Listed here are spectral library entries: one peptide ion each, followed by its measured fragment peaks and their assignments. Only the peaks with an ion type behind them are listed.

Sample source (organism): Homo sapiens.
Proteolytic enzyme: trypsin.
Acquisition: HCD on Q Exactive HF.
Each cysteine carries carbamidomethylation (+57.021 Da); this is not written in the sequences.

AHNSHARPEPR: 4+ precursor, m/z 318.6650
Ion at 110.07, int. 87 [imm. H]
Ion at 175.12, int. 44 [y1]
Ion at 209.10, int. 22 [b2]
Ion at 272.17, int. 53 [y2]
Ion at 288.16, int. 14 [y7^3]
Ion at 300.91, int. 100 [y10^4]
Ion at 301.16, int. 33 [y10^4 isotope]
Ion at 355.18, int. 16 [y9^3]
Ion at 363.21, int. 44 [y6^2]
Ion at 400.87, int. 68 [y10^3]
Ion at 475.25, int. 18 [y8^2]
Ion at 532.28, int. 28 [y9^2]
Est. probability: 99%